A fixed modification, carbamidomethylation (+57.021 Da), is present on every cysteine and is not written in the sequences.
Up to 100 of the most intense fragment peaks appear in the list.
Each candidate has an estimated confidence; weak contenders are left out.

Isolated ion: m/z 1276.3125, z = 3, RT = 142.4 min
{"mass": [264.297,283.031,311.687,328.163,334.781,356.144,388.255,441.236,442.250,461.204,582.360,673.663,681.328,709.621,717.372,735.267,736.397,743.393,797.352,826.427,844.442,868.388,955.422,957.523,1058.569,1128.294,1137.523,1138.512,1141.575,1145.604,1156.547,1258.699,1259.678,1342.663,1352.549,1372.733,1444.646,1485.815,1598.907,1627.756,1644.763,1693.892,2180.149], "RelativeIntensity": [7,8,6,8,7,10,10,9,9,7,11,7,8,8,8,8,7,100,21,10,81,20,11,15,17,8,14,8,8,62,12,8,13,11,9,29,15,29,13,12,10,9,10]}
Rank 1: GSSAQHSAAASSITGMTVQEAQQILNISTLTPEEIQK (good, 90%)
Modified residues: none
Theoretical neutral mass: 3825.9055 Da
Mass error: +2.7 ppm
Matched intensity: 72%
Cleavages seen: 15 of 36
Neutral mass: 3825.916 Da
Residues the ladder does not order: G1-A9, S12-M16, T17-V18, Q19-Q23, P32-E34, I35-K37
Peak assignments: y3 = 388.255; y6 = 743.393; y7 = 844.442; y8 = 957.523; y9 = 1058.569; y10 = 1145.604; y11 = 1258.699; y12 = 1372.733; y13 = 1485.815; y14 = 1598.907; b9 = 797.352; b10 = 868.388; b11 = 955.422; b16 = 1444.646; b18 = 1644.763; y7-H2O = 826.427; b13-H2O = 1137.523; b13-NH3 = 1138.512; int. AQQ = 328.163; int. PEE = 356.144; int. LTPE = 441.236

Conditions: Biological source: Sparus aurata. The sample: material: liver; trial: overcrowding; time: 54 days. Digestion was done with trypsin. Spectra were acquired on Q Exactive.